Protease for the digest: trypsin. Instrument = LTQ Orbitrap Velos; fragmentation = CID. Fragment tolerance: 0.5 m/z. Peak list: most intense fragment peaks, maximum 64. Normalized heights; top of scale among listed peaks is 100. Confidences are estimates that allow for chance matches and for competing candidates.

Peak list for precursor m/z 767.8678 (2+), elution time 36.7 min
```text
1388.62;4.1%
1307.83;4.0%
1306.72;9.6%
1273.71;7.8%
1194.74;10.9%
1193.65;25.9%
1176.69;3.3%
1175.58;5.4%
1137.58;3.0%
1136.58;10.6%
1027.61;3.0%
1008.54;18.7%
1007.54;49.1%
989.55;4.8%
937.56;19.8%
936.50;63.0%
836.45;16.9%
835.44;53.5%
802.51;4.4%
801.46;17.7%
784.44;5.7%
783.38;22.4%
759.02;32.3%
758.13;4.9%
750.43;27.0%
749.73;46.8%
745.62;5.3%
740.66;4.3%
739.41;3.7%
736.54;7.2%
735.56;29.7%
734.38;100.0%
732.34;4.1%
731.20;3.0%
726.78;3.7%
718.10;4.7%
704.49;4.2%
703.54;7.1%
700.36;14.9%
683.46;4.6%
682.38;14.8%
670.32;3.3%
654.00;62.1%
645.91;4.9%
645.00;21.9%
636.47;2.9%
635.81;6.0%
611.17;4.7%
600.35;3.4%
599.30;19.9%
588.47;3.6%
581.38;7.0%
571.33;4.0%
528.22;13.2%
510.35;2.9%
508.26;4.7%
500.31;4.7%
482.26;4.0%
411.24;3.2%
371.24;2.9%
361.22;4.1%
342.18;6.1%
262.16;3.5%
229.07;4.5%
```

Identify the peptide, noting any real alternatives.
1. VELGEATTPEM[+15.9949]VDK | 99%

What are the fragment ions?
b2 (229.07), y2 (262.16), b3 (342.18), y3 (361.22), a4 (371.24), a5 (500.31), y4 (508.26), b5-H2O (510.35), b5 (528.22), a6 (571.33), b6-H2O (581.38), b6 (599.30), b6 M+1 (600.35), y12-H2O²⁺ (645.00), y12²⁺ (654.00), b7-H2O (682.38), b7-H2O M+1 (683.46), b7 (700.36), y6 (734.38), y6 M+1 (735.56), p-H2O²⁺ (759.02), b8-H2O (783.38), b8 (801.46), b8 M+1 (802.51), y7 (835.44), y7 M+1 (836.45), y8 (936.50), y8 M+1 (937.56), y9-H2O (989.55), y9 (1007.54), y9 M+1 (1008.54), b10 (1027.61), y10 (1136.58), y10 M+1 (1137.58), y11-H2O (1175.58), y11-H2O M+1 (1176.69), y11 (1193.65), y11 M+1 (1194.74), b12 (1273.71), y12 (1306.72), y12 M+1 (1307.83), b13 (1388.62)

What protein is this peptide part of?
Serine-pyruvate aminotransferase (CD630_09940, Q18AJ4), residues 105 to 118.

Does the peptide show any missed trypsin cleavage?
Zero.